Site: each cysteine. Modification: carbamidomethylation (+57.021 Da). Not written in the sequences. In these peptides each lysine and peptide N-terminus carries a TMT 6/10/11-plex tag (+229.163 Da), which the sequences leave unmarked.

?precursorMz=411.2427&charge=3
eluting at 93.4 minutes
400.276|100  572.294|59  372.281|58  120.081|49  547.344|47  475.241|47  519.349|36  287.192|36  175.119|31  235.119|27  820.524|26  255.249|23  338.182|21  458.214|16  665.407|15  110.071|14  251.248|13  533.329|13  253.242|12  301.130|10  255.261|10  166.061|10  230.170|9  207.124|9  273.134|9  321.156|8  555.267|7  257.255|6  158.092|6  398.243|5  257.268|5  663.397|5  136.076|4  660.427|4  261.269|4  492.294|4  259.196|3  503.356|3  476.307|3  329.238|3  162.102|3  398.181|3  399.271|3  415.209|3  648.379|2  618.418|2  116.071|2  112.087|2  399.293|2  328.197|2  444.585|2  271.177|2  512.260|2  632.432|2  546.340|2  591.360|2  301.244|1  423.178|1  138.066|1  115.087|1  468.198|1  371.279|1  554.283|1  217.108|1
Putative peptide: GLFLPHYR
Confidence in the match: firm
Chemical formula: C57[13C]4H91N14[15N]O12; Monoisotopic mass: 1230.7076 Da; Precursor error: -1.1 ppm; Explained intensity: 76%; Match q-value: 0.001; Observed mass: 1230.706 Da
Fragment assignments: immonium H at 110.071 | immonium R-NH3 at 112.087 | immonium F at 120.081 | immonium Y at 136.076 | y1-NH3 at 158.092 | y1 at 175.119 | int PH-CO at 207.124 | whole tag at 230.170 | int PH at 235.119 | a1 at 259.196 | int HY-CO at 273.134 | b1 at 287.192 | int HY at 301.130 | y2-NH3 at 321.156 | y2 at 338.182 | a2 at 372.281 | int PHY at 398.181 | b2 at 400.276 | y3-NH3 at 458.214 | y3 at 475.241 | a3 at 519.349 | b3 at 547.344 | y4-H2O at 554.283 | y4-NH3 at 555.267 | y4 at 572.294 | a4 at 632.432 | b4 at 660.427

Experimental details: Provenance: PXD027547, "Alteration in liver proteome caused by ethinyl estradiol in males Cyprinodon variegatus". Sample origin: Cyprinodon variegatus. The sample: run type: fraction series; material: liver; sex: male; TMT mix: 5 ethinyl estradiol 100 ng/L pools and 5 solvent control (DMSO) pools; time: 7 days exposure. The protease used was trypsin. Instrument for these spectra: LTQ Orbitrap Elite.